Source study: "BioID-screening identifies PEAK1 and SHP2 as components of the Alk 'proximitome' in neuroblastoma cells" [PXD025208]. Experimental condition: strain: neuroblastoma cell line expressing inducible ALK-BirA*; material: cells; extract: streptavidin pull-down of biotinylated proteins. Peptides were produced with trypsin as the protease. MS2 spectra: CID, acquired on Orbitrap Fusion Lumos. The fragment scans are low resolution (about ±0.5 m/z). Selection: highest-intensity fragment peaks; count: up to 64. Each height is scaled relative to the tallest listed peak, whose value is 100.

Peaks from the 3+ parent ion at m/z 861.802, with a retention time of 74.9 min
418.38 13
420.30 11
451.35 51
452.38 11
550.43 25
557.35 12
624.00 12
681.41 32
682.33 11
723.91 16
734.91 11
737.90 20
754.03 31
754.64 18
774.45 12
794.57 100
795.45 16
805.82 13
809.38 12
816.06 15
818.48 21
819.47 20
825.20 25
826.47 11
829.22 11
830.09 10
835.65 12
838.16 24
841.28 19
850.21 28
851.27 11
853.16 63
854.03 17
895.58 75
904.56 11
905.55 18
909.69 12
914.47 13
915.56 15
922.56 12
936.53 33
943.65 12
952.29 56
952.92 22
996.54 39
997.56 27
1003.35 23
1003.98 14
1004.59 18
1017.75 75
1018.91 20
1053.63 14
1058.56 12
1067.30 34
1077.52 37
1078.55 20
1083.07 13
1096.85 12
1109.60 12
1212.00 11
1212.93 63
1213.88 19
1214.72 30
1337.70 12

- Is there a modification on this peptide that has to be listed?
  Yep: a TMTpro tag on the N-terminus and a TMTpro tag on K16.

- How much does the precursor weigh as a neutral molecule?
  In daltons, 2582.384, from (m/z − 1.00728) × 3.

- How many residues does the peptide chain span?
  Length: 16 residues.

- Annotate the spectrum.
  451.35 y1, 550.43 y2, 681.41 y3, 909.69 y5, 996.54 y6, 1109.60 y7, 624.00 y8++, 754.03 y10++, 835.65 y11++, 1083.07 y15++, 420.30 b1, 557.35 b2, 914.47 b5, 1077.52 b6, 1337.70 b8, 737.90 b9++, 838.16 b11++, 895.58 b12++, 952.29 b13++, 1017.75 b14++, 1067.30 b15++, 794.57 y4 or b10++, 452.38 y1 13C, 682.33 y3 13C, 997.56 y6 13C, 1078.55 b6 13C

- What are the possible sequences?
  #1 [+304.2071]-DHLMLYPYHLSDIMVK[+304.2071] - 0.99

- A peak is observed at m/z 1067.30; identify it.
  The ion observed at m/z 1067.30 is b15++. It represents the first 15 residues (DHLMLYPYHLSDIMV), charge 2+.

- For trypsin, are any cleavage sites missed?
  No missed cleavages.

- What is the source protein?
  Protein FAM91A1 (FAM91A1, Q658Y4), residues 73 to 88.

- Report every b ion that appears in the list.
  b1, b2, b5, b6, b8, b9, b11, b12, b13, b14 and b15.